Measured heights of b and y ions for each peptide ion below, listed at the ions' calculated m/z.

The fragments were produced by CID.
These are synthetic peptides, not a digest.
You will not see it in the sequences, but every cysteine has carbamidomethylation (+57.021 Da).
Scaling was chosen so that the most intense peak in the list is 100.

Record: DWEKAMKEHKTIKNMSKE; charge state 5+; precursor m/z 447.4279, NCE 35
148.060 7 y1
276.155 4 y2
283.821 17 y7+++
302.114 15 b2
304.639 7 y5++
360.202 22 y9+++
363.187 13 y3
368.687 7 y6++
385.847 4 b9+++
405.889 59 y10+++
425.229 100 y7++
428.545 65 b10+++
431.156 17 b3
462.227 4 b11+++
475.752 50 y8++
491.601 22 y12+++
494.228 13 y4
499.922 2 b12+++
509.737 17 b8++
535.281 22 y13+++
539.800 9 y9++
542.620 24 b13+++
559.251 33 b4
578.266 15 b9++
580.635 2 b14+++
601.659 2 y15+++
608.271 11 y5
630.288 2 b5
642.314 7 b10++
644.673 4 y16+++
736.366 4 y6

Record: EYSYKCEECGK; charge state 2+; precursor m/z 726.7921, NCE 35
293.113 5 b2
364.165 33 y3
380.145 5 b3
416.171 2 b6++
455.691 12 y7++
480.692 3 b7++
493.208 19 y4
537.223 8 y8++
543.209 2 b4
580.739 61 y9++
622.250 20 y5
625.229 2 b9++
653.739 7 b10++
662.271 97 y10++
671.304 5 b5
782.281 100 y6
831.334 4 b6
910.376 84 y7
960.377 7 b7
1073.439 14 y8
1089.419 18 b8
1160.471 22 y9
1249.450 6 b9
1306.471 15 b10
1323.534 2 y10

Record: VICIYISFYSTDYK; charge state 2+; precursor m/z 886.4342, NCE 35
310.176 7 y2
373.190 21 b3
425.203 16 y3
486.274 11 b4
505.727 2 y8++
526.251 18 y4
562.269 2 y9++
613.283 36 y5
643.801 2 y10++
649.338 25 b5
700.343 2 y11++
762.422 50 b6
776.346 36 y6
780.358 46 y12++
836.900 6 y13++
849.454 19 b7
923.415 49 y7
996.522 9 b8
1010.447 100 y8
1123.531 59 y9
1159.586 18 b9
1246.618 13 b10
1286.594 65 y10
1347.665 1 b11
1399.678 21 y11
1462.692 6 b12
1559.709 14 y12
1625.756 7 b13

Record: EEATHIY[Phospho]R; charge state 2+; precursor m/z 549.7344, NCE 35
175.119 7 y1
259.092 2 b2
284.622 2 b5++
330.130 3 b3
334.649 18 y4++
341.164 4 b6++
385.173 13 y5++
418.149 22 y2
420.692 63 y6++
431.177 2 b4
462.679 4 b7++
485.213 16 y7++
531.233 100 y3
568.236 4 b5
668.292 28 y4
681.320 6 b6
769.339 10 y5
840.376 9 y6
924.350 7 b7
969.419 2 y7

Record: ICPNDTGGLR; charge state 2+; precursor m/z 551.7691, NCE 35
274.122 27 b2
402.246 2 y4
415.212 10 y8++
495.227 9 y9++
503.294 3 y5
600.245 2 b5
732.363 1 y7
829.416 100 y8

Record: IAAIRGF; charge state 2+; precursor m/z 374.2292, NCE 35
185.128 39 b2
223.108 1 y2
256.166 6 b3
282.169 2 y5++
317.687 4 y6++
379.209 3 y3
492.293 11 y4
525.351 1 b5
563.330 100 y5
634.367 22 y6

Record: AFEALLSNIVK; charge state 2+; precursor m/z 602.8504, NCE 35
219.113 15 b2
246.181 14 y2
337.216 1 y6++
348.155 13 b3
359.265 12 y3
393.758 2 y7++
419.193 19 b4
429.276 4 y8++
473.308 58 y4
493.798 11 y9++
532.277 57 b5
560.340 100 y5
567.332 15 y10++
645.361 64 b6
673.424 87 y6
732.393 34 b7
786.508 37 y7
846.436 8 b8
857.545 32 y8
959.520 28 b9
986.588 24 y9
1058.588 62 b10

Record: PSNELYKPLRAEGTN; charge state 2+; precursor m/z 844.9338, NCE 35
299.135 5 b3
380.701 2 y7++
416.714 11 b7++
420.173 1 y4
428.178 26 b4
429.227 7 y8++
465.240 2 b8++
491.210 3 y5
521.782 2 b9++
541.262 24 b5
599.833 7 b10++
631.349 6 y11++
635.351 6 b11++
647.311 8 y6
695.870 23 y12++
699.872 56 b12++
704.325 32 b6
728.383 9 b13++
752.891 24 y13++
760.395 8 y7
778.907 41 b14++
796.407 16 y14++
832.420 11 b7
857.448 100 y8
985.543 57 y9
1042.557 9 b9
1148.606 43 y10
1198.658 8 b10
1261.690 18 y11
1269.695 5 b11
1390.733 2 y12
1398.738 2 b12

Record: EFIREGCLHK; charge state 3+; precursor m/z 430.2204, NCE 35
307.658 100 y5++
450.229 100 y7++
506.771 67 y8++
571.774 33 b9++

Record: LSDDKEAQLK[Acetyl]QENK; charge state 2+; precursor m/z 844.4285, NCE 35
261.156 7 y2
316.150 2 b3
390.198 6 y3
431.177 10 b4
444.209 1 b8++
465.256 2 y7++
500.775 17 y8++
518.257 18 y4
559.272 11 b5
629.344 42 y10++
649.833 2 b11++
686.857 58 y11++
688.362 73 y5
714.354 2 b12++
744.370 20 y12++
759.352 24 b7
771.376 6 b13++
787.886 19 y13++
801.446 47 y6
887.411 22 b8
929.505 30 y7
1000.495 100 b9
1129.585 58 y9
1170.600 39 b10
1257.680 9 y10
1298.659 16 b11
1372.707 2 y11
1427.701 16 b12
1487.734 1 y12
1541.744 5 b13

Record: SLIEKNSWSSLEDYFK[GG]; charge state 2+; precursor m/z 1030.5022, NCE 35
314.207 2 b3
408.224 100 y2
443.250 13 b4
551.756 1 y8++
571.345 77 b5
623.327 3 b11++
644.796 2 y9++
685.388 24 b6
686.314 58 y4
687.849 19 b12++
688.312 3 y10++
745.362 5 b13++
772.420 19 b7
809.381 12 y12++
815.357 46 y5
826.894 5 b14++
873.902 19 y13++
900.428 5 b15++
928.441 35 y6
930.444 40 y14++
958.499 64 b8
986.986 4 y15++
1015.473 45 y7
1045.531 19 b9
1102.505 99 y8
1132.563 15 b10
1245.647 39 b11
1288.584 34 y9
1374.690 51 b12
1375.616 65 y10
1489.717 99 b13
1617.754 20 y12
1652.780 43 b14
1746.797 11 y13
1799.849 59 b15
1859.881 1 y14